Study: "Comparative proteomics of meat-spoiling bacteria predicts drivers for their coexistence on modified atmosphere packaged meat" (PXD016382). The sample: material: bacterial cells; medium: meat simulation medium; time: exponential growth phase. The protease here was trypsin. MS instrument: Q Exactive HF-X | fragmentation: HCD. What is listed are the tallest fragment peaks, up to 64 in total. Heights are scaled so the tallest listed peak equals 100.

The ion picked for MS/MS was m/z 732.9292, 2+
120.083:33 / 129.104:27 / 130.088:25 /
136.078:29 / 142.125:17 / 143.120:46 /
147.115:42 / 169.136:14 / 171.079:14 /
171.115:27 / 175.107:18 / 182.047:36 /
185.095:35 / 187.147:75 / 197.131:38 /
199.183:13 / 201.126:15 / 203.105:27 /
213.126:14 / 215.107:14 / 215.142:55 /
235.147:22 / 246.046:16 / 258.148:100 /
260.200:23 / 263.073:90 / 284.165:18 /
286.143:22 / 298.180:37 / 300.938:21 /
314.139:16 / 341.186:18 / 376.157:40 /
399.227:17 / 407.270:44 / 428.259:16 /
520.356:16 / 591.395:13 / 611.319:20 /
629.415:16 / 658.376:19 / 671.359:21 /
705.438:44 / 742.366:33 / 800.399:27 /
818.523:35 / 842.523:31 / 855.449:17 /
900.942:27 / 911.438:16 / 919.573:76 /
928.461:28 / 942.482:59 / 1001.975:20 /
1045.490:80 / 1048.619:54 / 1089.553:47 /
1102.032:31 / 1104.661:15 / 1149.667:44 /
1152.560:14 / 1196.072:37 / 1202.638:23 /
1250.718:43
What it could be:
#1 LTTTETINALFIK: firm, 99%
Calculated monoisotopic mass: 1463.8235 Da | Precursor error: +13.8 ppm | Intensity explained: 37% | Backbone bonds with an ion: 11 of 12 | Protein match: Response regulator transcription factor (KIJ12_05880, A0A9Q3SXI2) | Order not shown by the fragments: L1-T2
Assigned peaks: {"120.083": "imm. F", "129.104": "y1-H2O", "130.088": "y1-NH3", "147.115": "y1", "187.147": "a2", "197.131": "b2-H2O", "215.142": "b2", "260.200": "y2", "298.180": "b3-H2O", "399.227": "b4-H2O", "407.270": "y3", "520.356": "y4", "591.395": "y5", "705.438": "y6", "818.523": "y7", "919.573": "y8", "1048.619": "y9", "1149.667": "y10", "1250.718": "y11"}
Probable co-eluting peptide: SGLLGISTISSDMRDLEEVQETNTHAK (4+, m/z 733.62): b3 258.148, b5 428.259, y6 671.359, y7 800.399, y8 928.461